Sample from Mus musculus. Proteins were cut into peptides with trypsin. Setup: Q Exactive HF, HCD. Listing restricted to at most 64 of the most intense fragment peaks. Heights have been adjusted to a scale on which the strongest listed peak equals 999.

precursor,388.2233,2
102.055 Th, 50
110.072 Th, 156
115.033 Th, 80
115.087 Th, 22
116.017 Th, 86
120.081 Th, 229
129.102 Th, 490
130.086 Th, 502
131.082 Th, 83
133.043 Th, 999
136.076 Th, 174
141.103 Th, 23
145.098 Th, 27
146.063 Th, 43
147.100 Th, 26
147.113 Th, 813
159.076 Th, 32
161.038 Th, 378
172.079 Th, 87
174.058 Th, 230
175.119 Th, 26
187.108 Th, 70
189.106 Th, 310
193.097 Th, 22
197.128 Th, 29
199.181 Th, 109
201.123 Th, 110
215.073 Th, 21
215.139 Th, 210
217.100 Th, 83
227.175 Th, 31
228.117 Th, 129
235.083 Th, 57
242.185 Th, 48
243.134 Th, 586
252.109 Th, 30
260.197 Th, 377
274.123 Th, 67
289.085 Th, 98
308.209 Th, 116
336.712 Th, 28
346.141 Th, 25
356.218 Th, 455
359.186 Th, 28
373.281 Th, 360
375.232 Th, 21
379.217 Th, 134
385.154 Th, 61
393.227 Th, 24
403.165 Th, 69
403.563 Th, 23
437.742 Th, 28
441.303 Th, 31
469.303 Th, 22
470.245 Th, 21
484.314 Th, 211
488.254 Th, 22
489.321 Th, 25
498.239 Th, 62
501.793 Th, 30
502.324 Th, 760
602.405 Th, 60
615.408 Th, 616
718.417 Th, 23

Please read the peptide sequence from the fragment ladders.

Precursor: m/z 388.2233; charge: 2+; neutral mass: 774.432 Da.

y ions, from the C-terminus, starting at water plus a proton (19.018):
y1 147.113: +128.095 = K
y2 260.197: +113.084 = L/I
y3 373.281: +113.084 = L/I
y4 502.324: +129.043 = E
y5 615.408: +113.084 = L/I
y6 718.417: +103.009 = C
Final y -> MH+: 57.02 = G

b series from the N-terminal end, starting value H+ (1.007):
b2 161.038: +160.031 = a gap consistent with C + G
b3 274.123: +113.085 = L/I
b4 403.165: +129.042 = E
How far from the last b ion to MH+ minus water? 354.26 = an unread stretch

GCLELIK is the matched peptide, and its calculated mass is 774.431 Da. The mass differences alone cannot distinguish L from I.

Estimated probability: 99%
Peak identities: 102.055 imm(E); 129.102 y1-H2O; 130.086 y1-NH3; 133.043 a2; 147.113 y1; 161.038 b2; 189.106 internal-CL-CO; 199.181 internal-LI-CO; 215.139 internal-LE-CO; 217.100 internal-CL; 227.175 internal-LI; 242.185 y2-H2O; 243.134 internal-LE; 260.197 y2; 274.123 b3; 308.209 y5^2; 346.141 internal-CLE; 356.218 internal-LEL; 373.281 y3; 379.217 precursor-H2O^2; 385.154 b4-H2O; 403.165 b4; 469.303 internal-LELI; 484.314 y4-H2O; 498.239 b5-H2O; 502.324 y4; 615.408 y5; 718.417 y6